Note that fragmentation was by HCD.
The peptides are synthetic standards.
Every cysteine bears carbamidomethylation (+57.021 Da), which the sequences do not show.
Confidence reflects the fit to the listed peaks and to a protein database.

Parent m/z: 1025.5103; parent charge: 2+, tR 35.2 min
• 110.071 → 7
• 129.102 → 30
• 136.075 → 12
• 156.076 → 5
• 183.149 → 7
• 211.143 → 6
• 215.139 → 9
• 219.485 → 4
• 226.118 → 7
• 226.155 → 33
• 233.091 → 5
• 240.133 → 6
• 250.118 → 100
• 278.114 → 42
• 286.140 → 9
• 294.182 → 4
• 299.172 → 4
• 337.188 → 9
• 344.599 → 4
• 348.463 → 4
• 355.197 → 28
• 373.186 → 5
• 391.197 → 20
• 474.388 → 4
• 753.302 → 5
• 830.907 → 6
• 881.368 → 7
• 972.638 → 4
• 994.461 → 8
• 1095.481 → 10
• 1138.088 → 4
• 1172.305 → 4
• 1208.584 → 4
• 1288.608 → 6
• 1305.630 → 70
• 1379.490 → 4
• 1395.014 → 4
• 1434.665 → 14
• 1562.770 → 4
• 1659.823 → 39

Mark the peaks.
753.302 (y6) | 881.368 (y7) | 994.461 (y8) | 1095.481 (y9) | 1208.584 (y10) | 1305.630 (y11) | 1434.665 (y12) | 1562.770 (y13) | 1659.823 (y14) | 278.114 (b2) | 391.197 (b3) | 1288.608 (y11-NH3) | 373.186 (b3-H2O) | 250.118 (a2) | 183.149 (int(IP-CO)) | 211.143 (int(IP)) | 215.139 (int(LT)) | 226.155 (int(PK)) | 337.188 (int(PKE-H2O)) | 355.197 (int(PKE)) | 136.075 (immonium Y)

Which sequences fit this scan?
NYIPKEPLTLQARMSCE
ID confidence: secure
Close rivals: n/a

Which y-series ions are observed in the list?
y6, y7, y8, y9, y10, y11, y12, y13 and y14.

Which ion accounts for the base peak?
The ion a2 accounts for m/z 250.118: the first 2 residues (NY), charge 1+, minus CO.